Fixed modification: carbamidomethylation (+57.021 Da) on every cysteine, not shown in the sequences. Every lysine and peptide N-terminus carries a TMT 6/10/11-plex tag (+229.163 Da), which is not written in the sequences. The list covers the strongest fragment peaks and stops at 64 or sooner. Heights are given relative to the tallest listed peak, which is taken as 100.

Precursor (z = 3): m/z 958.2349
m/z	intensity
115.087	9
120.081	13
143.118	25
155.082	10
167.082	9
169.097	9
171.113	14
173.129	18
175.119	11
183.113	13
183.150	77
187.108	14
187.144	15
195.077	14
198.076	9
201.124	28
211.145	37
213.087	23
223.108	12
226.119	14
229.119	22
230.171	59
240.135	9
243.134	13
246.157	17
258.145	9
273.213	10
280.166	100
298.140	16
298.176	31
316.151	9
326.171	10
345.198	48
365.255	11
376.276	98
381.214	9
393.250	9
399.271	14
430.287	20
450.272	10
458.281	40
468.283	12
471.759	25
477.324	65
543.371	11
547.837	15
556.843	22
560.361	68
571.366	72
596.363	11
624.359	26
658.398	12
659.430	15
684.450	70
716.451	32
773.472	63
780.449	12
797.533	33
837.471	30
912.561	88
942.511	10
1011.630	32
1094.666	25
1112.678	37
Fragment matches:
376.276: y1 +K
477.324: y2 +T
624.359: y3 +M(ox)
780.449: y5 +GV
837.471: y6 +G
345.198: b1 +D
458.281: b2 +L
571.366: b3 +L
684.450: b4 +L
797.533: b5 +L
912.561: b6 +D
1011.630: b7 +V
1112.678: b8 +T
560.361: y3-CH4SO
659.430: y4-CH4SO
716.451: y5-CH4SO
773.472: y6-CH4SO
1094.666: b8-H2O
430.287: a2
543.371: a3
143.118: int. LG-CO
171.113: int. LG
173.129: int. VT-CO
183.113: int. VT-H2O
183.150: int. PL-CO
201.124: int. VT
211.145: int. PL
229.119: int. LD
240.135: int. TVG-H2O
243.134: int. IE
258.145: int. TVG
280.166: int. VTP-H2O
298.140: int. DVT-H2O
298.176: int. VTP
316.151: int. DVT
230.171: whole tag
Likeliest peptide: DLLLLDVTPLTLGIETVGGVM(ox)TK
Probability correct: 99%
Modified residues: oxidation on M21
Chemical formula: C124[13C]8H228N26[15N]2O39S
Theoretical neutral mass: 2871.6648 Da
Mass error: +6.3 ppm
Share of listed intensity explained: 79%
Bond coverage: 13 of 22
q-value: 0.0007
Order not shown by the fragments: P9-V17, G19-V20

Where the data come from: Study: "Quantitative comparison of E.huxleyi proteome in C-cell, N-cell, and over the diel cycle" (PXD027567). Biological source: Emiliania huxleyi. Proteins were cut into peptides with trypsin. Fragmentation: HCD; instrument: Q Exactive HF.